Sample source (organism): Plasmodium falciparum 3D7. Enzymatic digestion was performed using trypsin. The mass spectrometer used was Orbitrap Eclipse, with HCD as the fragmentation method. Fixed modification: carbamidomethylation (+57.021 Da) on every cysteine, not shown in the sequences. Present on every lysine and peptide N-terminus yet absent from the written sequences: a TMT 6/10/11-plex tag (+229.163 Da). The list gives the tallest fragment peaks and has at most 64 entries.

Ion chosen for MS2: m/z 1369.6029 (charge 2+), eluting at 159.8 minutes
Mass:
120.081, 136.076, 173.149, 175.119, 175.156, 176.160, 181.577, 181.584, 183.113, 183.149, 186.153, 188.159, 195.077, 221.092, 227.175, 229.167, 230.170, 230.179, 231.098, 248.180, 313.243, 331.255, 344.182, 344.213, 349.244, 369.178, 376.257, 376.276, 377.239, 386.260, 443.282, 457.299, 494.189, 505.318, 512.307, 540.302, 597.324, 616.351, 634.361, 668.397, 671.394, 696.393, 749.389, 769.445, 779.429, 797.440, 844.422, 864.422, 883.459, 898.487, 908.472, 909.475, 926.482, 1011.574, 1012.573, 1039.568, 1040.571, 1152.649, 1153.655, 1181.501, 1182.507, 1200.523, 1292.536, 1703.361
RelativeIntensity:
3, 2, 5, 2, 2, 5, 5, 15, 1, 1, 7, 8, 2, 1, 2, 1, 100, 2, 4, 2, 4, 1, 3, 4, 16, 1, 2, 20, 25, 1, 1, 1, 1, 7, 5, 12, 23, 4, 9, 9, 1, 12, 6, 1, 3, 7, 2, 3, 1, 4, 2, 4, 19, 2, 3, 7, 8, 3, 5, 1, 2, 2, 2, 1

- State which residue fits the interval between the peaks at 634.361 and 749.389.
  The residue matching the gap of 115.028 is aspartate (D), residue mass 115.027.

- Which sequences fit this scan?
  1) FYGVTEILVES(ph)CS(ph)DDEEK [almost certain]

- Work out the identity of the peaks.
  intact tag at 230.17, b1 at 377.24, b3 at 597.32, y1 at 376.28, b6 at 926.48, a1 at 349.24, b4 at 696.39, b2 at 540.30, a4 at 668.40, y3 at 634.36, b7 13C at 1040.57, b5 at 797.44, y2 at 505.32, b7 at 1039.57, y4 at 749.39, a2 at 512.31, a6 at 898.49, TE internal at 231.10, y3-18 at 616.35, b8 at 1152.65, y5 at 864.42, imm F at 120.08, b5-18 at 779.43, TEI internal at 344.18, imm Y at 136.08, a7 at 1011.57, b6-18 at 908.47, IL internal at 227.18, a5 at 769.45, YG internal at 221.09

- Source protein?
  Kinase (PF3D7_1316100, Q8IEF3), residues 63 to 80.

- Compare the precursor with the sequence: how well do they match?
  Error +0.9 ppm vs. calculated m/z 1369.6017.

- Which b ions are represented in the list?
  b1, b2, b3, b4, b5, b6, b7 and b8.

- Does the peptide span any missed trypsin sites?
  Missed sites: 0.